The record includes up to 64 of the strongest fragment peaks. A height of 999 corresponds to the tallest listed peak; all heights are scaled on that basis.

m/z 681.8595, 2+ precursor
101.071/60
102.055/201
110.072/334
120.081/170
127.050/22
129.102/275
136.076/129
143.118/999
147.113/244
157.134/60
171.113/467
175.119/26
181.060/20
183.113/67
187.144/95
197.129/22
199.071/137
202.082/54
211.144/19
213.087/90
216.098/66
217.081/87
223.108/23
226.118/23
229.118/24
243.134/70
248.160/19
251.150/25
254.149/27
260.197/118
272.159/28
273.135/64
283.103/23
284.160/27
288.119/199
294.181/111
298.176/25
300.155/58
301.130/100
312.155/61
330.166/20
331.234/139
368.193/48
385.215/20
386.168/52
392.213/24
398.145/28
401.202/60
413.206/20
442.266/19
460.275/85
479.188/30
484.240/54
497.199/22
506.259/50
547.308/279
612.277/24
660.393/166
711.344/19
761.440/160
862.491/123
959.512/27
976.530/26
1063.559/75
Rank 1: GLESNTTLSEALK (prob. 99%)
PTMs: none
Chemical formula: C57H99N15O23
Monoisotopic mass: 1361.7038 Da
Precursor error: +0.5 ppm
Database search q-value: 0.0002
Organism: Saccharomyces cerevisiae
Precursor neutral mass: 1361.704 Da
Termini: one end was not made by the enzyme
Residues the ladder does not order: G1-L2
Fragment matches: 102.055 is E immonium, 129.102 is y1-H2O, 143.118 is a2, 147.113 is y1, 171.113 is b2, 199.071 is internal-ES-H2O, 202.082 is internal-SN, 216.098 is internal-NT, 217.081 is internal-ES, 243.134 is internal-LE, 260.197 is y2, 272.159 is a3, 288.119 is internal-SEA, 300.155 is b3, 312.155 is internal-LES-H2O, 330.166 is internal-LES, 331.234 is y3, 401.202 is internal-LSEA, 442.266 is y4-H2O, 460.275 is y4, 547.308 is y5, 660.393 is y6, 761.440 is y7, 862.491 is y8, 959.512 is y9-NH3, 976.530 is y9, 1063.559 is y10

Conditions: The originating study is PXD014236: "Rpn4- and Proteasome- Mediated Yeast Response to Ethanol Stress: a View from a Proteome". Sampled organism(s): Saccharomyces cerevisiae. Baker's yeast strains (wild type, RPN4 deletion, and reduced-proteasome PRE1 promoter mutant) were exposed briefly to ethanol. The proteomes were compared to see how the ubiquitin-proteasome system and Rpn4 shape the ethanol stress response. Experimental condition: medium: YPD. The sample was digested using trypsin. Tandem mass spectra were obtained on Q Exactive HF.